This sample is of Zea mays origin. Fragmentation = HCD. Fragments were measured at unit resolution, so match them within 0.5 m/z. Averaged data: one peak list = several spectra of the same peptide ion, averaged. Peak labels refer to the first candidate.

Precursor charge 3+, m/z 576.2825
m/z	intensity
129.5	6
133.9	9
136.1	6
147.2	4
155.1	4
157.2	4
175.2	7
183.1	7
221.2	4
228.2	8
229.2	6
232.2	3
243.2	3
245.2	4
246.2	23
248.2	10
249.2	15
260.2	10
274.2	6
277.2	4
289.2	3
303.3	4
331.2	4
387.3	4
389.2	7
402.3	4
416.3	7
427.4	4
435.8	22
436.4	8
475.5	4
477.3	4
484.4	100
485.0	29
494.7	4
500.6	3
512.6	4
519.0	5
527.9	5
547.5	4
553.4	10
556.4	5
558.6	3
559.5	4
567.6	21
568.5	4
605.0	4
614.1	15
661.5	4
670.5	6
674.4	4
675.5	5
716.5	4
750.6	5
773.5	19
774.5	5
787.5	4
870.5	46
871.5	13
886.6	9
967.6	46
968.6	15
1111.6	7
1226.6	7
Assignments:
y1 +R	175.2
y2 +Q	303.3
y3 +L	416.3
y4 +H	553.4
y4++	277.2
y5 +Y	716.5
y6 +G	773.5
y6++	387.3
y7 +P	870.5
y7++	435.8
y8 +P	967.6
y8++	484.4
y10 +GS	1111.6
y10++	556.4
y11 +D	1226.6
y11++	614.1
y12++ +L	670.5
y13++ +C[Carbamidomethyl]	750.6
b3 +GAV	228.2
y1-H2O	157.2
imm Y	136.1
y6 M+1	774.5
y7 M+1	871.5
y8 M+1	968.6
Best match: GAVC[Carbamidomethyl]LDGSPPGYHLQR [secure]
Mods: carbamidomethylation on C4
Molecular formula: C74H115N23O23S
Calculated mass: 1725.8257 Da
Bonds covered: 12 of 15
Residues whose order the peaks leave open: G1-V3, G7-S8